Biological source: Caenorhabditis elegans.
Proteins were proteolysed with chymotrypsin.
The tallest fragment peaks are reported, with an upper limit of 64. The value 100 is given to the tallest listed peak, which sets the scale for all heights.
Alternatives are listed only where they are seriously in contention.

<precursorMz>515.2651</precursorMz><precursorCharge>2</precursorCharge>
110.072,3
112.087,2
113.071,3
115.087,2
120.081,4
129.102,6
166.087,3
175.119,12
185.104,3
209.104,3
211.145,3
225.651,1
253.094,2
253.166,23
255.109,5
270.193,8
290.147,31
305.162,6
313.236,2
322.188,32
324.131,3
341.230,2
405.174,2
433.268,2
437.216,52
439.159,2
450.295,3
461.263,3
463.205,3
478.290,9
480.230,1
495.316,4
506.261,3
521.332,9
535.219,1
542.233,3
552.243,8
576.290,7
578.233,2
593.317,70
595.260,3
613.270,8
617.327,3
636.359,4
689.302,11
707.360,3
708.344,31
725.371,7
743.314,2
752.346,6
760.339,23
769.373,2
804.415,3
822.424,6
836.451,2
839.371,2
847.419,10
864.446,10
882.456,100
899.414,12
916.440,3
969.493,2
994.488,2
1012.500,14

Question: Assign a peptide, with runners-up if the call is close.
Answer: IRAHDDRF (confidence 99%)

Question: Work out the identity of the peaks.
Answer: imm(H) 110.072 | imm(R-NH3) 112.087 | imm(F) 120.081 | y1 166.087 | AH internal 209.104 | HD internal 253.094 | b2-NH3 253.166 | b2 270.193 | y2-NH3 305.162 | a3 313.236 | y2 322.188 | AHD internal 324.131 | b3 341.230 | y3 437.216 | AHDD internal 439.159 | a4 450.295 | b4-NH3 461.263 | b4 478.290 | RAHD internal 480.230 | prec-H2O^2 506.261 | y4-NH3 535.219 | y4 552.243 | b5-NH3 576.290 | b5 593.317 | y5 689.302 | b6 708.344 | y6-NH3 743.314 | y6 760.339 | a7 836.451 | b7-NH3 847.419 | b7 864.446 | y7-NH3 899.414 | y7 916.440

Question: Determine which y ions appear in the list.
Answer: y1, y2, y3, y4, y5, y6 and y7.

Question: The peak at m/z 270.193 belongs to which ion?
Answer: m/z 270.193 is b2: the first 2 residues (IR), charge 1+.

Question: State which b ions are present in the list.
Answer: b2, b3, b4, b5, b6 and b7.